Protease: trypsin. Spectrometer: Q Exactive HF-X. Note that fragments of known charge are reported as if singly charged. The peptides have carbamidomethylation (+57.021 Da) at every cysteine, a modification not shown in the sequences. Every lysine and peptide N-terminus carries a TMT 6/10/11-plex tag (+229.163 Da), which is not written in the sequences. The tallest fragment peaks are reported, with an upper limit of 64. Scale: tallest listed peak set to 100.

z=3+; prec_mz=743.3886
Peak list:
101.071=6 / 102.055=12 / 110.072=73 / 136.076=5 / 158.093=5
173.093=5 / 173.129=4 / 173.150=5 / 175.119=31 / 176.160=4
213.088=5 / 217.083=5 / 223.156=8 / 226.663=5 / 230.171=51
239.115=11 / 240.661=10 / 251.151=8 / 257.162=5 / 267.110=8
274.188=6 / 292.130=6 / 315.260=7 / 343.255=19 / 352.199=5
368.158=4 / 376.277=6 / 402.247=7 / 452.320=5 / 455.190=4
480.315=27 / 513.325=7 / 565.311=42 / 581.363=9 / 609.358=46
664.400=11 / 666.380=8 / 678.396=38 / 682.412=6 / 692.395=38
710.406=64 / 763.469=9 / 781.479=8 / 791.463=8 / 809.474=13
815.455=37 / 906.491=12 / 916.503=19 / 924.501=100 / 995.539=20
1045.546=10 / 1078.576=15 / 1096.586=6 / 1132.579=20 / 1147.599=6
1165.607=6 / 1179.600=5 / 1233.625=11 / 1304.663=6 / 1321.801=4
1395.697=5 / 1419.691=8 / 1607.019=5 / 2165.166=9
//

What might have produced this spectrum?
LHETVDATSETHIYQVR
Match probability: 0.99

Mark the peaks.
immonium Q 101.071; immonium E 102.055; immonium H 110.072; immonium Y 136.076; y1-NH3 158.093; int(AT) 173.093; y1 175.119; int(SE) 217.083; int(HI-CO) 223.156; intact tag 230.171; int(TH) 239.115; b2²⁺ 240.661; int(HI) 251.151; y2-NH3 257.162; int(HE) 267.110; y2 274.188; int(YQ) 292.130; a1 315.260; b1 343.255; int(THI) 352.199; int(HET) 368.158; y3 402.247; a2 452.320; int(SETH) 455.190; b2 480.315; y4 565.311; a3 581.363; b3 609.358; y5 678.396; a4 682.412; b4-H2O 692.395; b4 710.406; a5 781.479; b5-H2O 791.463; b5 809.474; y6 815.455; b6-H2O 906.491; y7 916.503; b6 924.501; b7 995.539; y8 1045.546; b8-H2O 1078.576; b8 1096.586; y9 1132.579; b9-H2O 1165.607; y10 1233.625; y11 1304.663; b11-H2O 1395.697; y12 1419.691

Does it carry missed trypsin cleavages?
None were missed.